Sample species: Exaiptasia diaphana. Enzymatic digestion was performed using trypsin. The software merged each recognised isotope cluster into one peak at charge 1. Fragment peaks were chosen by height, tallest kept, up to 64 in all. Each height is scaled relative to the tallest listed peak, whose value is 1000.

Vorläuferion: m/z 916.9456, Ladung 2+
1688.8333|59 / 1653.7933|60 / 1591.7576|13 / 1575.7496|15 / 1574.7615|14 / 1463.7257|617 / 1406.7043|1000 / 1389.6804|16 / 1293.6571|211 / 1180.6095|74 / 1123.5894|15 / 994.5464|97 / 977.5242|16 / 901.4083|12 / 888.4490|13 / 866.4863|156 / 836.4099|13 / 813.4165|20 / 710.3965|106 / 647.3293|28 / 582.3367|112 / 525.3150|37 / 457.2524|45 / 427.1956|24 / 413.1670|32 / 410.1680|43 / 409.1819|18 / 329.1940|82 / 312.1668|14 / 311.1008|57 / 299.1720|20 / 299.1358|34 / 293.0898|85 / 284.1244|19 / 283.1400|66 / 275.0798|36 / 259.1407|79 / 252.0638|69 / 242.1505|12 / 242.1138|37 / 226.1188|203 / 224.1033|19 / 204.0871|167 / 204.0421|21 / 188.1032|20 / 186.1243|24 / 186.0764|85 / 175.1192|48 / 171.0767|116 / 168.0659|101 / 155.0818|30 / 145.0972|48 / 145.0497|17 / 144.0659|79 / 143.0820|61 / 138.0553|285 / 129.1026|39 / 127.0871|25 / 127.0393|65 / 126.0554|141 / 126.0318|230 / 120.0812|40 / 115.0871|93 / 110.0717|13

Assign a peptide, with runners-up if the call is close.
SGPQGP[+15.9949]P[+15.9949]GEQGVQGPVGPR
Confidence: fairly confident, 90%

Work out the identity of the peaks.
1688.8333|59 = y17 / 1653.7933|60 = ? / 1591.7576|13 = ? / 1575.7496|15 = y16-NH3 iso1 / 1574.7615|14 = y16-NH3 / 1463.7257|617 = y15 / 1406.7043|1000 = y14 / 1389.6804|16 = y14-NH3 / 1293.6571|211 = y13 / 1180.6095|74 = y12 / 1123.5894|15 = y11 / 994.5464|97 = y10 / 977.5242|16 = y10-NH3 / 901.4083|12 = ? / 888.4490|13 = ? / 866.4863|156 = y9 / 836.4099|13 = y17-NH3(2+) / 813.4165|20 = ? / 710.3965|106 = y7 / 647.3293|28 = y13(2+) / 582.3367|112 = y6 / 525.3150|37 = y5 / 457.2524|45 = ? / 427.1956|24 = b5 / 413.1670|32 = internal P[+15.9949]P[+15.9949]GE / 410.1680|43 = b5-NH3 / 409.1819|18 = b5-H2O / 329.1940|82 = y3 / 312.1668|14 = y3-NH3 / 311.1008|57 = ? / 299.1720|20 = ? / 299.1358|34 = internal QGP[+15.9949] / 293.0898|85 = ? / 284.1244|19 = internal GP[+15.9949]P[+15.9949] / 283.1400|66 = internal GPQ / 275.0798|36 = ? / 259.1407|79 = ? / 252.0638|69 = ? / 242.1505|12 = ? / 242.1138|37 = b3 / 226.1188|203 = internal PQ / 224.1033|19 = b3-H2O / 204.0871|167 = ? / 204.0421|21 = ? / 188.1032|20 = ? / 186.1243|24 = ? / 186.0764|85 = ? / 175.1192|48 = y1 / 171.0767|116 = internal GP[+15.9949] / 168.0659|101 = ? / 155.0818|30 = internal GP / 145.0972|48 = ? / 145.0497|17 = ? / 144.0659|79 = ? / 143.0820|61 = internal GP[+15.9949]-CO / 138.0553|285 = ? / 129.1026|39 = ? / 127.0871|25 = internal GP-CO / 127.0393|65 = ? / 126.0554|141 = ? / 126.0318|230 = ? / 120.0812|40 = ? / 115.0871|93 = ? / 110.0717|13 = ?